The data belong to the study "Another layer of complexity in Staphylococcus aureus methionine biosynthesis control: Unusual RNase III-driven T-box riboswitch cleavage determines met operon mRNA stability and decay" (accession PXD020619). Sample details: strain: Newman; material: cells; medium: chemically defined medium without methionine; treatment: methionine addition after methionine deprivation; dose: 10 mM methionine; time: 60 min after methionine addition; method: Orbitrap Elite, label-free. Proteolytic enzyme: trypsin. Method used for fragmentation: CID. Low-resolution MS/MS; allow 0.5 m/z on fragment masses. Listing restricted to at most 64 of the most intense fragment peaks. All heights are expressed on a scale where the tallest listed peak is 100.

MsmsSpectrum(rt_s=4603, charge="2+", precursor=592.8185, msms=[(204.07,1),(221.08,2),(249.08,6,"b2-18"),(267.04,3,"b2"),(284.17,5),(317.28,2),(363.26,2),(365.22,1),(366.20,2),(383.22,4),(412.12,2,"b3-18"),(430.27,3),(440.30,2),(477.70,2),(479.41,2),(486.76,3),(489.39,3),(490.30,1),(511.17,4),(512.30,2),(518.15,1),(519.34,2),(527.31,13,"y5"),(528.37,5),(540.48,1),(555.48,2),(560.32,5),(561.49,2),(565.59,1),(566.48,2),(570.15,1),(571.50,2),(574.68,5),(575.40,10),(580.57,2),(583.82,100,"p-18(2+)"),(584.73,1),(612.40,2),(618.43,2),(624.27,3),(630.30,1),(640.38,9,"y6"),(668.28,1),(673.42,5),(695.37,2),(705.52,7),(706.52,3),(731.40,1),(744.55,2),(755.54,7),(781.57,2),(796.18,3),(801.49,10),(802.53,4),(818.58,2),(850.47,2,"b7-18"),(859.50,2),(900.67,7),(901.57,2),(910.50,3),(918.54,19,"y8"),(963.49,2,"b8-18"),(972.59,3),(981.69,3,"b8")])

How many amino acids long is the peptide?
10 residues in total.

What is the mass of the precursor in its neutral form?
The expression (m/z − 1.00728) × 2 evaluates to 1183.622 Da.

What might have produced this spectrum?
EHYDLPILGK
Estimated probability: 0.99
Lower-ranked matches: none close

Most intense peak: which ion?
The peak at m/z 583.82 comes from p-18(2+), that is, the whole peptide after loss of water.

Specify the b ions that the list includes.
b2 and b8.

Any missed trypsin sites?
No site was missed.

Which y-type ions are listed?
y5, y6 and y8.